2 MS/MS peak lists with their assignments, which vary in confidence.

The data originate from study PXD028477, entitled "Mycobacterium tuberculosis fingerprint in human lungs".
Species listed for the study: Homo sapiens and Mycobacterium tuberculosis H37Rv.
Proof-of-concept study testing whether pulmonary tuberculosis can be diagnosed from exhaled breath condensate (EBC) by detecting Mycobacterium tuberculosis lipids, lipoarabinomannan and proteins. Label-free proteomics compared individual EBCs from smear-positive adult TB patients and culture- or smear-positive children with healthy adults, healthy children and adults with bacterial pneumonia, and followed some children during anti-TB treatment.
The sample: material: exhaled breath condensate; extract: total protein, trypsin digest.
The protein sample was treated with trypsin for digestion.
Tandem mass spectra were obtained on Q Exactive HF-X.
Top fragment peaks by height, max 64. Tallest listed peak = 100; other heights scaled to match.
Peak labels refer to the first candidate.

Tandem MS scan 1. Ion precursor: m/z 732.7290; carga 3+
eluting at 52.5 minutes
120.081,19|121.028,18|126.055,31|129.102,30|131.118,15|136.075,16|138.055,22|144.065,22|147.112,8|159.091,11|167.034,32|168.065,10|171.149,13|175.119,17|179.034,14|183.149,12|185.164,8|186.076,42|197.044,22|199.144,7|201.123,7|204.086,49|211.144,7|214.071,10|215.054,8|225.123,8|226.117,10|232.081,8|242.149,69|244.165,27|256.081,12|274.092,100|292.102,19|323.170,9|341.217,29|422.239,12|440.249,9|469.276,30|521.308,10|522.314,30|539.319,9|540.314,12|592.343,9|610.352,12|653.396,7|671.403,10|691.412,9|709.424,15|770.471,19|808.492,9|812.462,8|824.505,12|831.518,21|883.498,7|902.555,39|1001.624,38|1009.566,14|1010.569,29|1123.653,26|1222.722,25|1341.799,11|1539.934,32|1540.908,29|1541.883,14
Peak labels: no assignments
What it could be: no peptide assigned

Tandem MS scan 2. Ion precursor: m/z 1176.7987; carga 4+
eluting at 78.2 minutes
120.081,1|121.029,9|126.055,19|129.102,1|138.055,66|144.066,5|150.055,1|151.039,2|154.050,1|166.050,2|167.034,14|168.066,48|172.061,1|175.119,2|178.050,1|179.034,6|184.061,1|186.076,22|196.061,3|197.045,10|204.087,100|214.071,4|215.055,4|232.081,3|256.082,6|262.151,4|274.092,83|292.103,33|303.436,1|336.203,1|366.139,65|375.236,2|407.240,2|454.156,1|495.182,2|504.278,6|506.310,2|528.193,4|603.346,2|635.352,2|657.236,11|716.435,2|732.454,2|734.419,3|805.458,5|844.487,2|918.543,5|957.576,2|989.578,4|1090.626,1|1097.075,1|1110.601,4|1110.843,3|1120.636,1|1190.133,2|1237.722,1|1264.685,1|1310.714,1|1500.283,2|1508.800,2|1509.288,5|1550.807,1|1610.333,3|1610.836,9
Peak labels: y(1) = 175.119 | y(2) = 262.151 | y(3) = 375.236 | y(4) = 504.278 | y(5) = 603.346 | y(6) = 716.435 | y(7) = 844.487 | y(8) = 957.576 | y(9) = 1120.636 | y(11) = 1264.685 | b(3) = 336.203 | b(4) = 407.240 | b(5) = 506.310 | b(6) = 635.352 | b(7) = 734.419 | b(8) = 805.458 | b(9) = 918.543 | b(10) = 989.578 | b(11) = 1090.626 | HexNAc fragment oxonium = 138.055 | HexNAc fragment oxonium = 144.066 | HexNAc-2H2O oxonium = 168.066 | HexNAc-H2O oxonium = 186.076 | HexNAc oxonium = 204.087 | HexHexNAc oxonium = 366.139 | Hex2HexNAc oxonium = 528.193 | Y0++ = 1508.800 | Y1++ = 1610.333 | imm. F = 120.081 | Y1++ 13C = 1610.836
What it could be:
1) VVHAVEVALATFNAESNGSYLQLVEISR, glycosylated (about 1687 Da of glycan, composition uncertain), taking the precursor as the M+1 isotope peak [90%]